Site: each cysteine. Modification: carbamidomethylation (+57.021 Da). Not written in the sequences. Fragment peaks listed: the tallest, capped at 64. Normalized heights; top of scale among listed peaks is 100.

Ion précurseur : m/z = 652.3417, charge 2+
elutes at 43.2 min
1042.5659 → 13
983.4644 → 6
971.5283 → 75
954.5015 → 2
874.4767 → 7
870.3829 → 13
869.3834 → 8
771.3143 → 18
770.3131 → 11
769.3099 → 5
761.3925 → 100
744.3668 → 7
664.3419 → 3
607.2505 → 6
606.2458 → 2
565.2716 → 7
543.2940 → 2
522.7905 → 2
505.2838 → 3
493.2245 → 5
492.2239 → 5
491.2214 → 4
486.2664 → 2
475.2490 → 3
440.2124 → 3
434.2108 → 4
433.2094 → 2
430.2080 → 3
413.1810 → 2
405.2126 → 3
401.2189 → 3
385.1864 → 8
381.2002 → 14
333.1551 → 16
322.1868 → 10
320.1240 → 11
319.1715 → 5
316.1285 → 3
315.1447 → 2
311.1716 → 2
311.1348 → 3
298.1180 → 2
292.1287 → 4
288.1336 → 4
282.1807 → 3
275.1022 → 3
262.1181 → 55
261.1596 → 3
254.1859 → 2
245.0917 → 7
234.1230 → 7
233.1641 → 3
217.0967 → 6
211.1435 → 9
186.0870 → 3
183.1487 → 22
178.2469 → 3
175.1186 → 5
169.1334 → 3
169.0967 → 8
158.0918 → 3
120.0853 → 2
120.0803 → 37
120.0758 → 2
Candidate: FNAPIPVNEFR [99%]
Mods: none
Formula: C61H90N16O16
Precursor mass error: -2.5 ppm
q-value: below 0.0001
Order not shown by the fragments: F1-N2, N8-E9
Assigned peaks:
1042.5659 → 13 <y9>
983.4644 → 6 <unassigned>
971.5283 → 75 <y8>
954.5015 → 2 <y8-NH3>
874.4767 → 7 <y7>
870.3829 → 13 <unassigned>
869.3834 → 8 <unassigned>
771.3143 → 18 <unassigned>
770.3131 → 11 <unassigned>
769.3099 → 5 <unassigned>
761.3925 → 100 <y6>
744.3668 → 7 <y6-NH3>
664.3419 → 3 <y5>
607.2505 → 6 <unassigned>
606.2458 → 2 <unassigned>
565.2716 → 7 <y4>
543.2940 → 2 <b5>
522.7905 → 2 <unassigned>
505.2838 → 3 <unassigned>
493.2245 → 5 <unassigned>
492.2239 → 5 <unassigned>
491.2214 → 4 <unassigned>
486.2664 → 2 <y8++>
475.2490 → 3 <unassigned>
440.2124 → 3 <internal-PVNE>
434.2108 → 4 <unassigned>
433.2094 → 2 <unassigned>
430.2080 → 3 <b4>
413.1810 → 2 <b4-NH3>
405.2126 → 3 <unassigned>
401.2189 → 3 <unassigned>
385.1864 → 8 <unassigned>
381.2002 → 14 <y6++>
333.1551 → 16 <b3>
322.1868 → 10 <y2>
320.1240 → 11 <unassigned>
319.1715 → 5 <unassigned>
316.1285 → 3 <b3-NH3>
315.1447 → 2 <b3-H2O>
311.1716 → 2 <internal-PVN>
311.1348 → 3 <unassigned>
298.1180 → 2 <unassigned>
292.1287 → 4 <unassigned>
288.1336 → 4 <unassigned>
282.1807 → 3 <internal-API>
275.1022 → 3 <unassigned>
262.1181 → 55 <b2>
261.1596 → 3 <unassigned>
254.1859 → 2 <unassigned>
245.0917 → 7 <b2-NH3>
234.1230 → 7 <a2>
233.1641 → 3 <unassigned>
217.0967 → 6 <unassigned>
211.1435 → 9 <internal-PI>
186.0870 → 3 <internal-NA>
183.1487 → 22 <internal-PI-CO>
178.2469 → 3 <unassigned>
175.1186 → 5 <y1>
169.1334 → 3 <unassigned>
169.0967 → 8 <internal-AP>
158.0918 → 3 <y1-NH3>
120.0853 → 2 <unassigned>
120.0803 → 37 <Imm-F>
120.0758 → 2 <unassigned>

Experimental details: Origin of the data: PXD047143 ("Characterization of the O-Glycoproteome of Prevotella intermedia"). The sample analysed here came from Prevotella intermedia ATCC 25611 = DSM 20706. Recorded for this sample: strain: ATCC 25611. The sample was digested using trypsin. MS/MS acquired on Orbitrap Fusion Lumos.